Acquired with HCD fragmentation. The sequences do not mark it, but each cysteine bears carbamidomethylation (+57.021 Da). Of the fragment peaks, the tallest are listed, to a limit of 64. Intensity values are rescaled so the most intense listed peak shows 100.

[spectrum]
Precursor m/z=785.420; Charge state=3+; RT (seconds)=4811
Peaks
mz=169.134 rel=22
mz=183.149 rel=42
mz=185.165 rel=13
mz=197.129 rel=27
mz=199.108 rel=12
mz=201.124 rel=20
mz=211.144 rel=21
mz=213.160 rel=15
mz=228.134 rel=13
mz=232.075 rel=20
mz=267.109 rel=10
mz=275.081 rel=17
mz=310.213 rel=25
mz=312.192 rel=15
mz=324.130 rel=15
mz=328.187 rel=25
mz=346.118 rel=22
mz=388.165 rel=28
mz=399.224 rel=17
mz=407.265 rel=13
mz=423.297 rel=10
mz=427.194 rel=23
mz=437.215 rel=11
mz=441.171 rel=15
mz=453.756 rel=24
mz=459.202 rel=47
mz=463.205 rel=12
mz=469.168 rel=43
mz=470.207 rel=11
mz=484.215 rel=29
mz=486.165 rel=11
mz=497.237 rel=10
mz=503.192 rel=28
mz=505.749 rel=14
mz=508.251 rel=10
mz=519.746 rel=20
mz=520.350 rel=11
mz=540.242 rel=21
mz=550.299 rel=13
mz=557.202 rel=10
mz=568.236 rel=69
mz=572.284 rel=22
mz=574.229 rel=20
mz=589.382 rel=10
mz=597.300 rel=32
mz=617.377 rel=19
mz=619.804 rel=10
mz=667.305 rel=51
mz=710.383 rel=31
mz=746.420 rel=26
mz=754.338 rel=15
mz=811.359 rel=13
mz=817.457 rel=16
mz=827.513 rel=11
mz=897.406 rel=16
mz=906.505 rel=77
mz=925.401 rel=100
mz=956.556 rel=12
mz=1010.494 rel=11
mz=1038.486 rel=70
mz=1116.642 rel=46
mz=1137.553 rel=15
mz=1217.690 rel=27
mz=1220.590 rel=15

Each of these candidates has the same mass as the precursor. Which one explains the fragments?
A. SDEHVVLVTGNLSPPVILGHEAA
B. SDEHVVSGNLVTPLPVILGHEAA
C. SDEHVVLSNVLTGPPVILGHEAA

The answer is B.

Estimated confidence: 99%
Annotated peaks:
169.13	int. PV-CO
183.15	int. PL-CO
185.17	int. LV-CO
197.13	int. PV
199.11	int. TP
201.12	int. VT
211.14	int. PL
213.16	int. LV
228.13	int. NL
267.11	int. EH
310.21	int. LPV
312.19	int. TPL
324.13	int. GHE
407.27	int. PLPV
423.30	int. LPVI
427.19	y4
437.22	int. LGHE
441.17	a4
453.76	y9^2
463.21	b9^2
469.17	b4
484.22	y5
519.75	b10^2
520.35	int. PLPVI
540.24	a5
568.24	b5
597.30	y6
617.38	int. PVILGH
619.80	b12^2
667.31	b6
710.38	y7
754.34	b7
811.36	b8
897.41	a9
906.51	y9
925.40	b9
1010.49	a10
1038.49	b10
1116.64	y11
1137.55	b11
1217.69	y12
1220.59	b12-H2O